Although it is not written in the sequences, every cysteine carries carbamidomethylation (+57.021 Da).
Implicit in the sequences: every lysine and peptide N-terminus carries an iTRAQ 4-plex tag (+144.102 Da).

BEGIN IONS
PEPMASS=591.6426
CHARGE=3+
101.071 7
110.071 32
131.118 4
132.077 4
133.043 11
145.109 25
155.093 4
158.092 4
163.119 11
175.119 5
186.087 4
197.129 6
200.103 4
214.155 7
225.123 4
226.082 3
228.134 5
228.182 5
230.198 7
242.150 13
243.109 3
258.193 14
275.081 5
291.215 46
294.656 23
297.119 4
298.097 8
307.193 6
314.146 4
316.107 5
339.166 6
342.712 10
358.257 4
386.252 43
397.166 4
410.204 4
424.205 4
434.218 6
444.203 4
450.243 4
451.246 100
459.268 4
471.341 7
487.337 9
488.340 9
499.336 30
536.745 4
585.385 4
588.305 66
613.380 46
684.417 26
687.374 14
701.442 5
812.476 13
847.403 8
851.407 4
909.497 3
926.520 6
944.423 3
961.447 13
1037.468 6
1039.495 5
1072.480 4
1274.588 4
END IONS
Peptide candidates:
1) LQINAQNCVHCK (very strong)
PTMs: only the fixed ones
Elemental formula: C68[13C]6H125N23[15N]2O21S2
Theoretical neutral mass: 1771.9065 Da
Matched intensity: 83%
Cleavages seen: 11 of 11
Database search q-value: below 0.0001
Protein: Electron transfer flavoprotein-ubiquinone oxidoreductase, mitochondrial (Etfdh, Q921G7)
Location: 578-589
Taxon: Mus musculus
Precursor neutral mass: 1771.906 Da
Stretches of unproven order: none
Annotation: {"291.215": "y1", "451.246": "y2", "588.305": "y3", "294.656": "y3 2+", "687.374": "y4", "847.403": "y5", "424.205": "y5 2+", "961.447": "y6", "1274.588": "y9", "258.193": "b1", "386.252": "b2", "499.336": "b3", "613.380": "b4", "684.417": "b5", "812.476": "b6", "926.520": "b7", "434.218": "y2-NH3", "944.423": "y6-NH3", "1072.480": "y7-NH3", "536.745": "y7-NH3 2+", "909.497": "b7-NH3", "230.198": "a1", "358.257": "a2", "471.341": "a3", "585.385": "a4", "158.092": "int(NA-CO)", "186.087": "int(NA)", "200.103": "int(AQ)", "214.155": "int(QI-CO)", "228.134": "int(IN)", "242.150": "int(QI)", "243.109": "int(QN)", "275.081": "int(NC)", "298.097": "int(HC)", "314.146": "int(NAQ)", "397.166": "int(CVH)", "101.071": "imm. Q", "110.071": "imm. H", "133.043": "imm. C(cam)", "145.109": "intact tag"}

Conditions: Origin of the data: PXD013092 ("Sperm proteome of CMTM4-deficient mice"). Sample source (organism): Mus musculus. Sample details: material: sperm; itraq mix: Cmtm4 knockout and wild type. Protease used: trypsin. Mass spectrometer used: Q Exactive.